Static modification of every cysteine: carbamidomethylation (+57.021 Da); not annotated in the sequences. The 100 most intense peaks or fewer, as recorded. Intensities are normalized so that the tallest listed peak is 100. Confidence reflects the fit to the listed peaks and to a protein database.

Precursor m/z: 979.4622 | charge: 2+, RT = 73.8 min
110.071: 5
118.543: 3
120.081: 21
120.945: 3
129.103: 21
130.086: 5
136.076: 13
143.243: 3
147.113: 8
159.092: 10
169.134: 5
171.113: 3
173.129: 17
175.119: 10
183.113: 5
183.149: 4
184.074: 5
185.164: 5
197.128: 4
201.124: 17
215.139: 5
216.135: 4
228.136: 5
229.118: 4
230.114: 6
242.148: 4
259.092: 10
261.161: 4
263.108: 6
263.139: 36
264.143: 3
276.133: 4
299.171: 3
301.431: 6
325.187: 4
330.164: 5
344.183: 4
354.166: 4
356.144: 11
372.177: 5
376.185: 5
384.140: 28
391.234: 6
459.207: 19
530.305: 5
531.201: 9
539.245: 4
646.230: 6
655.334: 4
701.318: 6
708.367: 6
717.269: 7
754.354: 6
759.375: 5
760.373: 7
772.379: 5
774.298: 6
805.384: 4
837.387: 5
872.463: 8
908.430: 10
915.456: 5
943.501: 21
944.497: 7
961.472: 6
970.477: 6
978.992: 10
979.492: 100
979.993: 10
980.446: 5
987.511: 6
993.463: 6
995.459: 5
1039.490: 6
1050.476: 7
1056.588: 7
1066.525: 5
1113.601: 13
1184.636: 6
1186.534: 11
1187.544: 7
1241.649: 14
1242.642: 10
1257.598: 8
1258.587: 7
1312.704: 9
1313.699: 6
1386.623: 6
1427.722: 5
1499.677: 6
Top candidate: TVEEIEAFMAEETSKPF
Confidence: very high
PTMs: none
Formula: C87H132N18O31S
Intensity explained: 28%
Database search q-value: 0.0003
Protein: Xaa-Pro dipeptidase (pepd, Q7SXT5)
Neutral mass: 1956.910 Da
Termini: one end was not made by the enzyme
Residues whose order the peaks leave open: T1-V2, E12-S14, P16-F17
Marked peaks: 120.081 F immonium, 173.129 a2, 183.113 b2-H2O, 201.124 b2, 263.139 y2, 264.143 y2 M+1, 330.164 b3, 354.166 EEI-H2O internal, 372.177 EEI internal, 391.234 y3, 459.207 b4, 708.367 y6, 754.354 b7-H2O, 772.379 b7, 837.387 y7, 908.430 y8, 1039.490 y9, 1050.476 b9, 1186.534 y10, 1187.544 y10 M+1, 1257.598 y11, 1386.623 y12, 1499.677 y13

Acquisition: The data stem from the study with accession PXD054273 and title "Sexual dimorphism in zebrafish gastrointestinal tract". Sample organism: Danio rerio. Recorded for this sample: material: gastrointestinal tract. The digest was prepared with trypsin. Measured on Q Exactive HF (HCD).